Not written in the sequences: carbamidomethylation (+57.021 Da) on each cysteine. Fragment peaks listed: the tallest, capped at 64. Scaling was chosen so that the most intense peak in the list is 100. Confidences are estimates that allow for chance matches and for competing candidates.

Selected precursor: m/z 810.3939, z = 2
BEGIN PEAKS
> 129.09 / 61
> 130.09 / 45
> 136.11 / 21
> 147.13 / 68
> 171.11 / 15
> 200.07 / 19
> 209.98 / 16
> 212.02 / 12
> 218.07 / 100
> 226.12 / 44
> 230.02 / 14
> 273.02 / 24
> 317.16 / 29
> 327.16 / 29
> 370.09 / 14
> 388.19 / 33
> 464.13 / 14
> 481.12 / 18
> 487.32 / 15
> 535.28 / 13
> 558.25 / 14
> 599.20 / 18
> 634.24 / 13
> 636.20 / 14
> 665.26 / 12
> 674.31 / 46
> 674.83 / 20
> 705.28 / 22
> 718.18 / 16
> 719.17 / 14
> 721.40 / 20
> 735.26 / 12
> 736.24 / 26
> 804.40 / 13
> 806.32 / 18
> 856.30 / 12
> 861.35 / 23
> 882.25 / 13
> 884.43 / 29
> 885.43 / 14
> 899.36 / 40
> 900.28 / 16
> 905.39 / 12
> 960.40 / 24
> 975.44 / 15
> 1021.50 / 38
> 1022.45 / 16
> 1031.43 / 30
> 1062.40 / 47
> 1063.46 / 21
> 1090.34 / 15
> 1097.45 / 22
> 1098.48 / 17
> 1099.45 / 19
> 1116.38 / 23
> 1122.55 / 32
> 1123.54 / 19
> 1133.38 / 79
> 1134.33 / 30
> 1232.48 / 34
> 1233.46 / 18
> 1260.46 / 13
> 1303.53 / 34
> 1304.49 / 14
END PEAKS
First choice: [Carbamyl]-DNPQTHYYAVAVAK
Confidence in the match: highly likely, 85%
Modifications: carbamylation on the N-terminus
Elemental formula: C72H106N20O23
Monoisotopic mass: 1618.7740 Da
Error: -0.4 ppm
Observed mass: 1618.773 Da
Order not fixed by the main ion series: D1-N2
Fragment ions: 129.09 [y1-H2O], 136.11 [imm Y], 147.13 [y1], 200.07 [y2-H2O], 218.07 [y2], 273.02 [b2], 317.16 [y3], 370.09 [b3], 388.19 [y4], 481.12 [b4-NH3], 487.32 [y5], 558.25 [y6], 599.20 [b5], 674.31 [y12^2], 718.18 [b6-H2O], 721.40 [y7], 736.24 [b6], 882.25 [b7-NH3], 884.43 [y8], 885.43 [y8 13C], 899.36 [b7], 900.28 [b7 13C], 1021.50 [y9], 1022.45 [y9 13C], 1062.40 [b8], 1063.46 [b8 13C], 1116.38 [b9-NH3], 1122.55 [y10], 1123.54 [y10 13C], 1133.38 [b9], 1134.33 [b9 13C], 1232.48 [b10], 1233.46 [b10 13C], 1303.53 [b11], 1304.49 [b11 13C]

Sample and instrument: Cleavage enzyme: trypsin. Frag. method: HCD. Fragments were measured at unit resolution, so match them within 0.5 m/z.